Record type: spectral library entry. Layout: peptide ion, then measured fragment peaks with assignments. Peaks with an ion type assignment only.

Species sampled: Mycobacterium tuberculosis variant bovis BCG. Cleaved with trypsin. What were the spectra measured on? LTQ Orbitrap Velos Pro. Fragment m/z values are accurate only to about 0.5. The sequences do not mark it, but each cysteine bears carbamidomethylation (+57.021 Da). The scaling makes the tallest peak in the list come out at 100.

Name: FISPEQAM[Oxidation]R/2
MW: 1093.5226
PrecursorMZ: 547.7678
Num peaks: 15
233.1 29 a2
261.1 24 b2
348.2 25 b3
374.2 17 y6++
393.2 2 y3
408.8 12 y7-H2O++
417.7 62 y7++
503.2 3 y4-H2O
521.4 6 y4
538.9 30 p-H2O++
650.4 2 y5
747.3 64 y6
748.4 13 y6 isotope
834.3 100 y7
835.3 25 y7 isotope
Assignment confidence: 99%

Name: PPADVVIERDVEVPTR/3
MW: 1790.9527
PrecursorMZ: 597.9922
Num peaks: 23
373.3 3 y3
381.2 8 b4
472.3 16 y4
473.3 3 y4 isotope
480.3 2 b5
486.5 7 y8++
547.0 10 b10++
565.9 71 y15+++
579.5 4 b6
607.7 6 y10++
657.1 19 y11++
661.0 11 b12++
692.5 3 b7
700.6 6 y6
701.5 2 y6 isotope
706.7 30 y12++
710.6 4 b13++
764.1 34 y13++
799.7 40 y14++
809.6 4 b15++
815.5 3 y7
821.4 3 b8
848.2 100 y15++
Assignment confidence: 99%

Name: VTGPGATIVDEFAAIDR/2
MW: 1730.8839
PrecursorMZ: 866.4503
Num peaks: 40
290.3 3 y2
403.2 5 y3
465.3 7 b6-H2O
474.3 12 y4
483.3 10 b6
545.3 12 y5
566.3 8 b7-H2O
584.3 4 b7
679.4 16 b8-H2O
680.3 6 b8-H2O isotope
692.4 10 y6
697.3 13 b8
729.0 12 y14-H2O++
738.0 62 y14++
757.5 36 y15-H2O++
766.6 100 y15++
778.4 9 b9-H2O
779.6 3 b9-H2O isotope
796.5 6 b9
808.0 9 y16-H2O++
817.1 15 y16++
821.5 15 y7
822.5 7 y7 isotope
857.5 10 p-H2O++
911.5 5 b10
936.4 34 y8
937.4 12 y8 isotope
1035.5 62 y9
1036.5 23 y9 isotope
1040.5 3 b11
1148.6 36 y10
1149.6 15 y10 isotope
1249.7 48 y11
1250.7 28 y11 isotope
1258.7 4 b13
1320.8 7 y12
1321.7 4 y12 isotope
1377.7 3 y13
1424.8 3 b15-H2O
1442.8 4 b15
Assignment confidence: 99%